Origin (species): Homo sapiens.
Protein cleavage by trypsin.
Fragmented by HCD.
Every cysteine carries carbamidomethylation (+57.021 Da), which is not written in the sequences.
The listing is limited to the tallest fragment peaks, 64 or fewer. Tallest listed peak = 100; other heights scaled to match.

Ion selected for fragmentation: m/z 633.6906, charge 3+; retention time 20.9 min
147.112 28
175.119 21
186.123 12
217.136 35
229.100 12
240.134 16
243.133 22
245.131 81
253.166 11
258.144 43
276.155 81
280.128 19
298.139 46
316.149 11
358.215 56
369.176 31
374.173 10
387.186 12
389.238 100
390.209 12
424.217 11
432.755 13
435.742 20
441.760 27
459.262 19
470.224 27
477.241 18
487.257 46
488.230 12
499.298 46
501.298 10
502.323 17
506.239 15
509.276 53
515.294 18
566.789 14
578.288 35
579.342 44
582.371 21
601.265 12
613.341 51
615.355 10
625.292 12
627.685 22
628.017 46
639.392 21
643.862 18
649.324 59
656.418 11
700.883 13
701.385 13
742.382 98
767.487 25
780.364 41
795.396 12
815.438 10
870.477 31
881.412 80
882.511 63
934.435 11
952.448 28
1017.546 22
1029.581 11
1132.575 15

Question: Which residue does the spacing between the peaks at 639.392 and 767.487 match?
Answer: Measured gap 128.095 versus residue mass 128.095: a match to lysine (K).

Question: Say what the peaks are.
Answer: y1 175.119 | y4 499.298 | y5 613.341 | y6 742.382 | y7 870.477 | y7++ 435.742 | y8 1017.546 | y8++ 509.276 | y9 1132.575 | y9++ 566.789 | y15++ 815.438 | b6 582.371 | b7 639.392 | b8 767.487 | b9 882.511 | b9++ 441.760 | b10 1029.581 | b10++ 515.294 | b11++ 579.342 | b12++ 643.862 | b13++ 700.883 | b2-NH3 253.166 | b9-H2O++ 432.755 | p-H2O+++ 627.685 | p-NH3+++ 628.017 | b13++ 13C 701.385

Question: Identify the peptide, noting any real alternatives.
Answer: LRAAGIGKDFKENPNLR
Match probability: 99%

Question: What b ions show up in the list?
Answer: b6, b7, b8, b9, b10, b11, b12 and b13.

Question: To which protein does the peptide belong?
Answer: Serine/threonine-protein kinase PRP4 homolog (PRP4K, Q13523), residues 649 to 665.

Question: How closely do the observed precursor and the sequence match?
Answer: By calculation the m/z is 633.6902, which means an error of +0.7 ppm.

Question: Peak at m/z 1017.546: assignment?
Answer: The signal at m/z 1017.546 is annotated y8: the last 8 residues (FKENPNLR), charge 1+.